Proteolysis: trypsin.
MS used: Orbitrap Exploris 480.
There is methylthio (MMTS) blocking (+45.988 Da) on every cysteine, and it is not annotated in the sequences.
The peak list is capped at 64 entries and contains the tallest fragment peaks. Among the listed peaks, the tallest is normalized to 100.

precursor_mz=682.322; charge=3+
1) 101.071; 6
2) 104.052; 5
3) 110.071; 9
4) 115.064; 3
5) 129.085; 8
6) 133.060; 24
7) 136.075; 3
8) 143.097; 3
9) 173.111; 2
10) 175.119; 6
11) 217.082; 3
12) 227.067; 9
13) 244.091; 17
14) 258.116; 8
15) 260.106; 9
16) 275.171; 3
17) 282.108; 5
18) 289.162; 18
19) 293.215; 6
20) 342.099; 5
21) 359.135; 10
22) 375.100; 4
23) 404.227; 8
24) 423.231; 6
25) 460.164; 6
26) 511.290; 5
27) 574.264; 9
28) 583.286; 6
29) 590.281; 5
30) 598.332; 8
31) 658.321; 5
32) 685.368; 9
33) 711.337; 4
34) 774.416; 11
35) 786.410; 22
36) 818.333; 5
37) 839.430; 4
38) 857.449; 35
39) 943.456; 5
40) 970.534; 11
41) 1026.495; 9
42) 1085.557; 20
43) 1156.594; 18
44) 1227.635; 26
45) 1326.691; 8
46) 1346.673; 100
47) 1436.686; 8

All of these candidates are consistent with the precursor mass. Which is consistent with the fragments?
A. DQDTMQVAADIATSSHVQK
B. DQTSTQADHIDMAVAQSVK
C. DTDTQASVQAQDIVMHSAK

Option A. Matched b and y ion counts: 14 for A, 1 for B and 4 for C.

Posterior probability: 0.99
Explained peaks: y(2) 275.171, y(4) 511.290, y(5) 598.332, y(6) 685.368, y(7) 786.410, y(8) 857.449, y(9) 970.534, y(10) 1085.557, y(11) 1156.594, y(12) 1227.635, y(13) 1326.691, b(2) 244.091, b(4) 460.164, b(7) 818.333, y(8)-H2O 839.430, b(2)-NH3 227.067, b(3)-NH3 342.099, int. DT 217.082, int. MQ 260.106, imm. Q 101.071, imm. M 104.052, imm. H 110.071